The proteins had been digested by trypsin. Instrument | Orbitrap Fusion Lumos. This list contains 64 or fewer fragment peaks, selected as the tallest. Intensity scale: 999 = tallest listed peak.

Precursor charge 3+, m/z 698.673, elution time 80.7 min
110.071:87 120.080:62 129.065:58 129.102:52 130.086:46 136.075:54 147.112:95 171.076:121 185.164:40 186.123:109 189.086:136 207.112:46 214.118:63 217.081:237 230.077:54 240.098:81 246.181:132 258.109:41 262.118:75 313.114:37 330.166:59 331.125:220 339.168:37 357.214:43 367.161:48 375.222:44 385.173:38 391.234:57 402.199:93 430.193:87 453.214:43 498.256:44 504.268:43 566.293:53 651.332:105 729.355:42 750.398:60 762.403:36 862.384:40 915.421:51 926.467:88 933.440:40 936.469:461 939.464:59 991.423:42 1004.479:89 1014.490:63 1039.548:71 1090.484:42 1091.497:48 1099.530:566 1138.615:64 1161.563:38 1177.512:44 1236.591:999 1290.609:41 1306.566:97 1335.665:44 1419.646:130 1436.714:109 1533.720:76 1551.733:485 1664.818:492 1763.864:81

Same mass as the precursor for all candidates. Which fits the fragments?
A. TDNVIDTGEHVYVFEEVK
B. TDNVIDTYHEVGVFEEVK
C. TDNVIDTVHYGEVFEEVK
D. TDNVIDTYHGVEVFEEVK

Answer: C, TDNVIDTVHYGEVFEEVK. Compare the matched b and y ions: 15 for A, 15 for B, 18 for C and 15 for D.

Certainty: near certain
Peak assignments:
110.071	Imm-H
120.080	Imm-F
129.102	y(1)-H2O
130.086	y(1)-NH3
136.075	Imm-Y
147.112	y(1)
186.123	internal NV-CO
189.086	a(2)
214.118	internal NV
217.081	b(2)
230.077	internal DN
246.181	y(2)
313.114	b(3)-H2O
330.166	internal IDT
331.125	b(3)
357.214	y(3)-H2O
375.222	y(3)
402.199	a(4)
430.193	b(4)
504.268	y(4)
651.332	y(5)
750.398	y(6)
936.469	y(8)
939.464	y(16)(2+)
1099.530	y(9)
1236.591	y(10)
1335.665	y(11)
1436.714	y(12)
1533.720	y(13)-H2O
1551.733	y(13)
1664.818	y(14)
1763.864	y(15)